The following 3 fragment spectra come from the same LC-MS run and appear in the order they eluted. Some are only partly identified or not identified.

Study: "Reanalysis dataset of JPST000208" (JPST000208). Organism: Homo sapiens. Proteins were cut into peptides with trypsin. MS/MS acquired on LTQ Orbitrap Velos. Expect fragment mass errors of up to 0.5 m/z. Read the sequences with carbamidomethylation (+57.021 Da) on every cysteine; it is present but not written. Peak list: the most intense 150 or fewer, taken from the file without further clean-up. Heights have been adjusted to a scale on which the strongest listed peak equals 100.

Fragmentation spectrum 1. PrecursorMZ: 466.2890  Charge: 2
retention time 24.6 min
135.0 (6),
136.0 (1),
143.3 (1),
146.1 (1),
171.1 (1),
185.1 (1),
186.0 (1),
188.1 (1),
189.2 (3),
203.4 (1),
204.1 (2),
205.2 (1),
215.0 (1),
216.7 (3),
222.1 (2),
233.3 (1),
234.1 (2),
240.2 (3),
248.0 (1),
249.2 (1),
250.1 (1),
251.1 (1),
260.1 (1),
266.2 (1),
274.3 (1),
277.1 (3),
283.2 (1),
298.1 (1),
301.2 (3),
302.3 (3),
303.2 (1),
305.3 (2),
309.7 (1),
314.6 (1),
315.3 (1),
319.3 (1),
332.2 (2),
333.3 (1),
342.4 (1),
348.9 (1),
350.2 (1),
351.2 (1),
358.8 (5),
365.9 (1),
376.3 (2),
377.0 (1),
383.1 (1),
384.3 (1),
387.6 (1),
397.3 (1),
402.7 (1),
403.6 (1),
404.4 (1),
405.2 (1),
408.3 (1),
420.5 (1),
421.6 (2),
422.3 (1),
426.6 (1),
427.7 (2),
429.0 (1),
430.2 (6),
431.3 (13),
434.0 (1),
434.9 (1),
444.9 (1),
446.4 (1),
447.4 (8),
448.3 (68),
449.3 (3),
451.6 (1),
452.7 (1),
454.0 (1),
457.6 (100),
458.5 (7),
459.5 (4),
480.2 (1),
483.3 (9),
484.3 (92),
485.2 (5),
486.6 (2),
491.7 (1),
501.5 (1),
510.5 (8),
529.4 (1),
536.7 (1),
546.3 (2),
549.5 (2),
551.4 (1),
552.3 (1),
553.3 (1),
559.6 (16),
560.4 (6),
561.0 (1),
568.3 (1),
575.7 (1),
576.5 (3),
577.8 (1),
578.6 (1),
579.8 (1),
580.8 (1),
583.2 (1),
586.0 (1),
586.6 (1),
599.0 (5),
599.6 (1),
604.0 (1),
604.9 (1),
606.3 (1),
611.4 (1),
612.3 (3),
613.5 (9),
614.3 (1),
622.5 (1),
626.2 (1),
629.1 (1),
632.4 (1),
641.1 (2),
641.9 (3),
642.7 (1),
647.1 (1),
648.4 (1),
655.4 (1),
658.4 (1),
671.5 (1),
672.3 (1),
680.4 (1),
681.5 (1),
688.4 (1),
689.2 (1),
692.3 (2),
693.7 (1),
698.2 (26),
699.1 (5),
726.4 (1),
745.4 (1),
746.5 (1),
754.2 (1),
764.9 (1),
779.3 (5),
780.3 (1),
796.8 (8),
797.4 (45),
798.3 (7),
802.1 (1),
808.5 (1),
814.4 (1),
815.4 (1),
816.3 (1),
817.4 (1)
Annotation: nothing assigned
Peptide: unidentified

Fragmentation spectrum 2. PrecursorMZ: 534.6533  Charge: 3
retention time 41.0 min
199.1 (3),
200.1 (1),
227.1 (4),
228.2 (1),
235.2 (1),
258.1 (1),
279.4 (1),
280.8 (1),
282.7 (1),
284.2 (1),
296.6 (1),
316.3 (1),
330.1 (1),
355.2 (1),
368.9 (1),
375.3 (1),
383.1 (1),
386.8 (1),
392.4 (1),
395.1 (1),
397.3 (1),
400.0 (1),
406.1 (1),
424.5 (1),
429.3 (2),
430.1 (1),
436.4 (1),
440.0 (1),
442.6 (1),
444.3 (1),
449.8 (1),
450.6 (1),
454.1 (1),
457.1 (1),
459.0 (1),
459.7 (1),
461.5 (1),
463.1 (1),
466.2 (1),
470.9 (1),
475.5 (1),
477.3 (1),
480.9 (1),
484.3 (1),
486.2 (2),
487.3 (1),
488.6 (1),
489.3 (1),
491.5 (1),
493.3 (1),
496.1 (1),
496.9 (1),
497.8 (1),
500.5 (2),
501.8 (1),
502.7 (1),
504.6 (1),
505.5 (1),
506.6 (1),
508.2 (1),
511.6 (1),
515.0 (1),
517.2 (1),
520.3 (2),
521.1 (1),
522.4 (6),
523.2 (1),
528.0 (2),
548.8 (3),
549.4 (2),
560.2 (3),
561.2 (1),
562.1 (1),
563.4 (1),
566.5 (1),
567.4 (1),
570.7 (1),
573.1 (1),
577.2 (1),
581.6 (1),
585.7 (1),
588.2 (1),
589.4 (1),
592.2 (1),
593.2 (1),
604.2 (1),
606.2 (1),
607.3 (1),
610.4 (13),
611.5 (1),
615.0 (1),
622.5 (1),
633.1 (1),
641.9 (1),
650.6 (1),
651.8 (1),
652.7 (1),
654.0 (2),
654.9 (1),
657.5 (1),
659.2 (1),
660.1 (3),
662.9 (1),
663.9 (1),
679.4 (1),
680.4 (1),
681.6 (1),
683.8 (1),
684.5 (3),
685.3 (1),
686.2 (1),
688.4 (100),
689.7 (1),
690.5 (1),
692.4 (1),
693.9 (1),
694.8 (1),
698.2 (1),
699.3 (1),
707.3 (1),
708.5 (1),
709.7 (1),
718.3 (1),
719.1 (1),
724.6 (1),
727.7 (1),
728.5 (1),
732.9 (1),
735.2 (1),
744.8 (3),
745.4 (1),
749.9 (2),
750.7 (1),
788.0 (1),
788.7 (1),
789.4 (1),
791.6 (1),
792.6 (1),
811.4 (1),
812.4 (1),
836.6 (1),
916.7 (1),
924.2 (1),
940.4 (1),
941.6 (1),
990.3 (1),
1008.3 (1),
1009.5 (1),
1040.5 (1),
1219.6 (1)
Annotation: nothing assigned
Peptide: unknown

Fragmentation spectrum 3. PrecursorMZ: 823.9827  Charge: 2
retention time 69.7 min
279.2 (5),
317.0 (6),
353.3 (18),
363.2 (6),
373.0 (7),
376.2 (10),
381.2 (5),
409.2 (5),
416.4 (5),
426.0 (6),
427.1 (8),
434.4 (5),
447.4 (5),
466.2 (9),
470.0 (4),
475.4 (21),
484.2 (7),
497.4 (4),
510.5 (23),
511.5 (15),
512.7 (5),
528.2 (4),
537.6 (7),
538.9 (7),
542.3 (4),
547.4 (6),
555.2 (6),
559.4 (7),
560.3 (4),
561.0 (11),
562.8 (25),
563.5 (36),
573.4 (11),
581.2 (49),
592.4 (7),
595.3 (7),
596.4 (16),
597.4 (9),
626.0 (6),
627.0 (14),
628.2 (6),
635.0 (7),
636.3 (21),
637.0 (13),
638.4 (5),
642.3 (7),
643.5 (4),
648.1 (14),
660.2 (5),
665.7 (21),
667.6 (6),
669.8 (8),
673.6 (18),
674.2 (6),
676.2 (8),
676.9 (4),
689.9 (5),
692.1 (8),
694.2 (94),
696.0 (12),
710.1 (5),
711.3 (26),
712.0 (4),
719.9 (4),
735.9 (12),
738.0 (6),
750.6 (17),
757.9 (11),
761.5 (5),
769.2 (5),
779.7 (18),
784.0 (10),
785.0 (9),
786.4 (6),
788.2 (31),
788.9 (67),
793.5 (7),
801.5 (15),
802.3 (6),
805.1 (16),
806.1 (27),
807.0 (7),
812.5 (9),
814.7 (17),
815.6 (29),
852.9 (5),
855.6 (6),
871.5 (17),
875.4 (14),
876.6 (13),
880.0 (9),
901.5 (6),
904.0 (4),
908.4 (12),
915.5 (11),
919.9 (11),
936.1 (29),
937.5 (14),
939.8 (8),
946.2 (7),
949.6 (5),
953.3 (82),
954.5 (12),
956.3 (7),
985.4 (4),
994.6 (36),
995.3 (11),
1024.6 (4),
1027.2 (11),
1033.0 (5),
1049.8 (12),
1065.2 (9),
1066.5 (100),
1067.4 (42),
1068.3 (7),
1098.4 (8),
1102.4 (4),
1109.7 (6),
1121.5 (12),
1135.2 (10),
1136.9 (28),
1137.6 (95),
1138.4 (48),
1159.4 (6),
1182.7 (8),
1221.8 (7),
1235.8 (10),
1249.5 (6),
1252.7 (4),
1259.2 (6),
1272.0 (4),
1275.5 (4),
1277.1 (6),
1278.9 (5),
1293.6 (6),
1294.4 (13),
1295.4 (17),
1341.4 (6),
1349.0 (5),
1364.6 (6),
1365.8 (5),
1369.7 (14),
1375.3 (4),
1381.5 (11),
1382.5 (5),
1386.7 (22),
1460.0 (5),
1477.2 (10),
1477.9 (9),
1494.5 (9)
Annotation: nothing assigned
Peptide: unidentified